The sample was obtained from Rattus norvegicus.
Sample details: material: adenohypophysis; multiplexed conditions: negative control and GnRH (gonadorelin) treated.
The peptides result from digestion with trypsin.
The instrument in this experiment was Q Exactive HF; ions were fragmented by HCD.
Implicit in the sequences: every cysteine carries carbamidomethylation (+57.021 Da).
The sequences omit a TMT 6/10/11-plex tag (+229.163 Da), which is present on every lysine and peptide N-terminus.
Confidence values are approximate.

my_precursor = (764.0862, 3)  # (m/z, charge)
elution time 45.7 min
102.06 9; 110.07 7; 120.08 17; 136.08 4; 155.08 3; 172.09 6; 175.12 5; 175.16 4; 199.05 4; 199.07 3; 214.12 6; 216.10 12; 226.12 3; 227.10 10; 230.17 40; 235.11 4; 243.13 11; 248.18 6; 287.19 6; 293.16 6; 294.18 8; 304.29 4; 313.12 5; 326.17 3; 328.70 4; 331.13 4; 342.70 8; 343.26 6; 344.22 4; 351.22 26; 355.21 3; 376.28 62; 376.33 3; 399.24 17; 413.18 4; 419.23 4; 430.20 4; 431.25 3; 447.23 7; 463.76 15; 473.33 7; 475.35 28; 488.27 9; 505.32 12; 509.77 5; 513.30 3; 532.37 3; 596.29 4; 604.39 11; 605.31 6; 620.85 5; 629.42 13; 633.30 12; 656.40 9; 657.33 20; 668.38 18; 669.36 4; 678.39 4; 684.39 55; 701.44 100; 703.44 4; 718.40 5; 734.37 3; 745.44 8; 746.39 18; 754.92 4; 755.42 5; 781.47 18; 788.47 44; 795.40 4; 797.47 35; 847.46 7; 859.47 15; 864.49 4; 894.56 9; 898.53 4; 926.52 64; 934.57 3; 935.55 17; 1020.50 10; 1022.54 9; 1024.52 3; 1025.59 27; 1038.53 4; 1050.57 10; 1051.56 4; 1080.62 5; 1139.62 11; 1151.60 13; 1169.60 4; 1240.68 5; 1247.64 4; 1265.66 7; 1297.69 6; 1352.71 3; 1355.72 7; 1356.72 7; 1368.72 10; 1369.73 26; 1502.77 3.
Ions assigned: 102.06 is E immonium, 120.08 is F immonium, 155.08 is int. GP, 214.12 is int. VN, 216.10 is int. NT, 227.10 is int. PE, 230.17 is tag ion, 235.11 is int. FS, 243.13 is int. LE, 294.18 is y3-NH3++, 313.12 is int. NTD-H2O, 326.17 is int. PEV, 331.13 is int. NTD, 344.22 is b1, 351.22 is y4++, 376.28 is y1, 430.20 is int. VNTD, 431.25 is b2, 475.35 is y2, 488.27 is b3, 604.39 is y3, 656.40 is a5, 684.39 is b5, 701.44 is y4, 788.47 is y5, 797.47 is b6, 926.52 is b7, 935.55 is y6, 1025.59 is b8, 1050.57 is y7, 1139.62 is b9, 1240.68 is b10, 1247.64 is y9-H2O, 1265.66 is y9, 1355.72 is b11, 1356.72 is b11 iso1, 1502.77 is b12
Candidate sequences:
  NSGPVLEVNTDFSPEVK	confident
Elemental formula: C96[13C]8H166N22[15N]2O33
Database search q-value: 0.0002
From protein: Serine/arginine repetitive matrix 2 (Srrm2, A0A8I6A2Y2)
Protein positions: 1294-1310
Measured neutral mass: 2289.237 Da